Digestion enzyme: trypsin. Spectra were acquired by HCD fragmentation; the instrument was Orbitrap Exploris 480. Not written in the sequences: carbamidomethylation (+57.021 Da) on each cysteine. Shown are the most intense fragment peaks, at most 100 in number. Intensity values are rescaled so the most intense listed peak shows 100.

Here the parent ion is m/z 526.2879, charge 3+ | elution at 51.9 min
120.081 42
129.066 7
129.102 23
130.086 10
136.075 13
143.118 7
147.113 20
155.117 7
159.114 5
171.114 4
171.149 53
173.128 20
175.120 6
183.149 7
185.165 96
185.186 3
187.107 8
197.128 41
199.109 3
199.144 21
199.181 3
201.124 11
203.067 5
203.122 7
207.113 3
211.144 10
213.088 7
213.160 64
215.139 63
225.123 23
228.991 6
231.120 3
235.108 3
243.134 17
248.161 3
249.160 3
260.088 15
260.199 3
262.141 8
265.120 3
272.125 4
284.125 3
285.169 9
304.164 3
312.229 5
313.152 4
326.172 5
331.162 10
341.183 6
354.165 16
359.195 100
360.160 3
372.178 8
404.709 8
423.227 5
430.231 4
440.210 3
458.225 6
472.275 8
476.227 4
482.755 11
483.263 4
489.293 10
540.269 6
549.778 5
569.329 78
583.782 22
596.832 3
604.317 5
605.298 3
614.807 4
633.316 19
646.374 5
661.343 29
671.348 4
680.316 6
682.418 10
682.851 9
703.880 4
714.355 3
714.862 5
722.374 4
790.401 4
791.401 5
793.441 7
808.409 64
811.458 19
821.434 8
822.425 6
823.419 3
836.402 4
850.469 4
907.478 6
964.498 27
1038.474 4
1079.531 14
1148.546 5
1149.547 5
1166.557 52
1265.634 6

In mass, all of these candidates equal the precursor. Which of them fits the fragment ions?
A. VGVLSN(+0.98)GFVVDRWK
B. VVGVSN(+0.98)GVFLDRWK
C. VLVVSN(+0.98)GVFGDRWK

Option C. Count the b and y ions that match: 4 for A, 5 for B and 18 for C.

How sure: high, 99%
Peak identities: 147.113 y1, 489.293 y3, 604.317 y4, 661.343 y5, 808.409 y6, 404.709 y6^2, 907.478 y7, 964.498 y8, 482.755 y8^2, 1079.531 y9, 540.269 y9^2, 1166.557 y10, 583.782 y10^2, 1265.634 y11, 633.316 y11^2, 682.851 y12^2, 213.160 b2, 312.229 b3, 129.102 y1-H2O, 130.086 y1-NH3, 790.401 y6-H2O, 1148.546 y10-H2O, 185.165 a2, 159.114 internal-VS-CO, 171.149 internal-VV-CO, 187.107 internal-VS, 199.144 internal-VV, 203.067 internal-SN(+0.98), 260.088 internal-SN(+0.98)G, 272.125 internal-N(+0.98)GV, 304.164 internal-GVF, 476.227 internal-FGDR, 120.081 immonium F, 1149.547 y10-H2O isotope